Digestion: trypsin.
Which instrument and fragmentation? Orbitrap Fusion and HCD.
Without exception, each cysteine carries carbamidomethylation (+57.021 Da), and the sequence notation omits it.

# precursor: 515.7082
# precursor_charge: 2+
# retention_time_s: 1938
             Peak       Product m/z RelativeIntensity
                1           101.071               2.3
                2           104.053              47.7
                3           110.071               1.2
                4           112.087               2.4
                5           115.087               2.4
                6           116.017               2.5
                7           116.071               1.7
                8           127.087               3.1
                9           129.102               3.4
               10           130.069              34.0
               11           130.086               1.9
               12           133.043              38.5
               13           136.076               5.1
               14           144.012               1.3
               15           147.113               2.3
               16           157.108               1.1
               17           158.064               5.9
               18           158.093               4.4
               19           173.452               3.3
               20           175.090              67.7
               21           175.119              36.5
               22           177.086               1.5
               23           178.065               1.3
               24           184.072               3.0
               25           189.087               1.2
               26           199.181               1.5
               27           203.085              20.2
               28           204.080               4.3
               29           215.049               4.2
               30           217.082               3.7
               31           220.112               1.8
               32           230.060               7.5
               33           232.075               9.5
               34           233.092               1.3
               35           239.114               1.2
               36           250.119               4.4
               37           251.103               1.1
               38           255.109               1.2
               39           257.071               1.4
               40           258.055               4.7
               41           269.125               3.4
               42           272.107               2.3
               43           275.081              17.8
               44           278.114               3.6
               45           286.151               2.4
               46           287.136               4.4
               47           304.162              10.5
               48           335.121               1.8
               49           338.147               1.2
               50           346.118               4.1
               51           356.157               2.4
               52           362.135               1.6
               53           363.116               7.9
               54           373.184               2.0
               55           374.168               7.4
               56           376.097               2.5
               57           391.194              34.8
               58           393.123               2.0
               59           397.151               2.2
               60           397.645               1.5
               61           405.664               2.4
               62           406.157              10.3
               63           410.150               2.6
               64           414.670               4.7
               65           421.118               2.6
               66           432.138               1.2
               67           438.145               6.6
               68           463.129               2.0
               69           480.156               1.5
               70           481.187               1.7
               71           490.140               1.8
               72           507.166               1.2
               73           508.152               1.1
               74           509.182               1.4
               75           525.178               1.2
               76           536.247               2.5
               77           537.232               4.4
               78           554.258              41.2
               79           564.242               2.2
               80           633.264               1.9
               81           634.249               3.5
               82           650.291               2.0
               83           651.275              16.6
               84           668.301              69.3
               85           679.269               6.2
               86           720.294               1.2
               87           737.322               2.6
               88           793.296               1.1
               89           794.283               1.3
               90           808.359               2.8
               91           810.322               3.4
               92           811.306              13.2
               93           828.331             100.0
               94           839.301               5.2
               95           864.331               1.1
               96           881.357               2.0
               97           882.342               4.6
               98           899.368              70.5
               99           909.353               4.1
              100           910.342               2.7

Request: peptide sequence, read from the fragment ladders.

The neutral mass of the precursor (m/z 515.7082, 2+) is 1029.402 Da.

y-ion series, C-terminus onward, starting at 19.018 (water plus a proton):
y1 175.119: +156.101 = R
y2 304.162: +129.043 = E
y3 391.194: +87.032 = S
y4 554.258: +163.064 = Y
y5 668.301: +114.043 = N
y6 828.331: +160.030 = C(+57.02)
y7 899.368: +71.037 = A
Remaining mass between the last y ion and MH+: 131.04 = M

Beginning at a proton (1.007), read the b ions from the N-terminus:
b2 203.085: +202.078 = tentatively A + M, or D + S, or T + T, order unknown
b3 363.116: +160.031 = C(+57.02)

matched_peptide = MACNYSER; calculated_mass = 1029.401 Da.

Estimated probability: 99%
Marked peaks:
104.05	imm. M
112.09	imm. R-NH3
133.04	imm. C(cam)
136.08	imm. Y
157.11	y1-H2O
158.09	y1-NH3
175.09	a2
175.12	y1
189.09	int(SE-CO)
203.09	b2
204.08	int(AC-CO)
217.08	int(SE)
232.08	int(AC)
233.09	int(YS-H2O)
250.12	int(NY-CO)
251.10	int(YS)
275.08	int(CN)
278.11	int(NY)
286.15	y2-H2O
287.14	y2-NH3
304.16	y2
335.12	a3
346.12	int(ACN)
363.12	b3
373.18	y3-H2O
374.17	y3-NH3
391.19	y3
405.66	y6-H2O²⁺
406.16	y6-NH3²⁺
414.67	y6²⁺
438.15	int(CNY)
509.18	int(ACNY)
525.18	int(CNYS)
536.25	y4-H2O
537.23	y4-NH3
554.26	y4
650.29	y5-H2O
651.28	y5-NH3
668.30	y5
810.32	y6-H2O
811.31	y6-NH3
828.33	y6
881.36	y7-H2O
882.34	y7-NH3
899.37	y7